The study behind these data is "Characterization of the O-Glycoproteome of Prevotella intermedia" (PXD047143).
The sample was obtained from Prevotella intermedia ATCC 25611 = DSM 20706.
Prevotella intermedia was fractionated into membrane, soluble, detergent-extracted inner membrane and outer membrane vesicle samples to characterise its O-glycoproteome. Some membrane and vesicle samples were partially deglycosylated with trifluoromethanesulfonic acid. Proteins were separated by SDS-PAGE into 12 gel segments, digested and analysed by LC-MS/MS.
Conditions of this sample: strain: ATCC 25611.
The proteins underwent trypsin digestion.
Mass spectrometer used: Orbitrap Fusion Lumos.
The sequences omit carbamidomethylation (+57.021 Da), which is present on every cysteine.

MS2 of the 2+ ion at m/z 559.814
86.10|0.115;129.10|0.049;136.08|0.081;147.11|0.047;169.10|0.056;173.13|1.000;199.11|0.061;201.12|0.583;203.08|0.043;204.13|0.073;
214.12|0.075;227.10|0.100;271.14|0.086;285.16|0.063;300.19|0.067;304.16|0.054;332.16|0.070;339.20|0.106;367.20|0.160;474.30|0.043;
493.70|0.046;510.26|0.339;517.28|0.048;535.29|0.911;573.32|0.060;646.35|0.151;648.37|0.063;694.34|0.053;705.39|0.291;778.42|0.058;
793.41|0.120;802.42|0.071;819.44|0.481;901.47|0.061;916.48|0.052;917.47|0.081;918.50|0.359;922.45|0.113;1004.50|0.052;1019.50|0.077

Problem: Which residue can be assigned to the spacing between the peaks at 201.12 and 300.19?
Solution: The spacing of 99.07 matches valine (V), whose residue mass is 99.07.

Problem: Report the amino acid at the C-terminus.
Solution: Lysine (K).

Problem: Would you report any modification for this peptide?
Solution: No modifications to list.

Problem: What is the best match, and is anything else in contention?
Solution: SIVNGLPAYGK, 99%

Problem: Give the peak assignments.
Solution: {"y1": 147.11, "y2": 204.13, "y3": 367.20, "y5": 535.29, "y6": 648.37, "y7": 705.39, "y8": 819.44, "y9": 918.50, "b2": 201.12, "b3": 300.19, "y1-18": 129.10, "y9-17": 901.47, "a2": 173.13, "int PA": 169.10, "int VN": 214.12, "int VNG": 271.14, "int NGL": 285.16, "int PAY": 332.16, "int GLPA": 339.20, "Imm-L/I": 86.10, "Imm-Y": 136.08}

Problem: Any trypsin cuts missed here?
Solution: No, none.

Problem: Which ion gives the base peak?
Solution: m/z 173.13 represents a2, namely the first 2 residues (SI), charge 1+, minus CO.

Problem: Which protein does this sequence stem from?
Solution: RagB/SusD family nutrient uptake outer membrane protein (CUB97_06185, A0A2M8M9H4), residues 49 to 59 (other genes whose proteins hold it: 4).